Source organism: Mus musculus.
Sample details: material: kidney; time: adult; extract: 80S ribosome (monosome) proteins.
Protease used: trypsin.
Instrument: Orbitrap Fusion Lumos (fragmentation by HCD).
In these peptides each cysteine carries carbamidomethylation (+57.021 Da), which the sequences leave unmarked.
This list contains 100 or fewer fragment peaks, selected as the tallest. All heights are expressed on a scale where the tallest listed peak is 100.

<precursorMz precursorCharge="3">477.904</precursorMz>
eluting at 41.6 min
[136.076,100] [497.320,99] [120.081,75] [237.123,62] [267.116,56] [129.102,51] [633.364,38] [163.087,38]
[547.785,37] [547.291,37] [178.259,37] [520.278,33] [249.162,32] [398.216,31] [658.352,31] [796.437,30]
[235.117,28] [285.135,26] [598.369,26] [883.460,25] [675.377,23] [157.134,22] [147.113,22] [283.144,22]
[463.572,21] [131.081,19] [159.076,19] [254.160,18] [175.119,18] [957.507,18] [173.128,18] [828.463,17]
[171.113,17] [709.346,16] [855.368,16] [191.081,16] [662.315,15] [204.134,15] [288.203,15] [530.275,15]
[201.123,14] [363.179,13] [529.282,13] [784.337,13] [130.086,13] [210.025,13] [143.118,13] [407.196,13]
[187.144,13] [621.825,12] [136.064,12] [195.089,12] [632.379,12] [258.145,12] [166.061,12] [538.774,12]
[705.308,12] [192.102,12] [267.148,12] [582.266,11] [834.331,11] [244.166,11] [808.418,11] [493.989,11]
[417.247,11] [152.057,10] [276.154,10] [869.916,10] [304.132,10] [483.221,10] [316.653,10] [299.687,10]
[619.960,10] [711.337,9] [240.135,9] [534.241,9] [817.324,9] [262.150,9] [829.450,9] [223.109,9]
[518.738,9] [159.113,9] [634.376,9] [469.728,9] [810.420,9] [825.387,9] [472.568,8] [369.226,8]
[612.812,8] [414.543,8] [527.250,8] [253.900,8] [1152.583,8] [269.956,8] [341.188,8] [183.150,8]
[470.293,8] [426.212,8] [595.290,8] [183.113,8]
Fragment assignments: y1 (147.11), y2 (244.17), y4 (497.32), y4^2+ (249.16), y5 (598.37), y5^2+ (299.69), y7 (828.46), y8 (957.51), y9^2+ (547.79), b1 (191.08), b5 (705.31), b6 (834.33), y1-H2O (129.10), y1-NH3 (130.09), y9-H2O^2+ (538.77), y10-NH3^2+ (612.81), a1 (163.09), Imm-F (120.08)
Possible peptides:
  [Carbamyl]-FFHETETPRPK [0.85]
Modifications: carbamylation on the N-terminus
Formula: C65H94N18O19
Theoretical neutral mass: 1430.6943 Da
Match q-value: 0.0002
Source protein: NADH dehydrogenase [ubiquinone] 1 alpha subcomplex subunit 6 (Ndufa6, Q9CQZ5)
Protein positions: 109-119
Protein's organism: Mus musculus
Neutral mass: 1430.690 Da
Residues the ladder does not order: P8-R9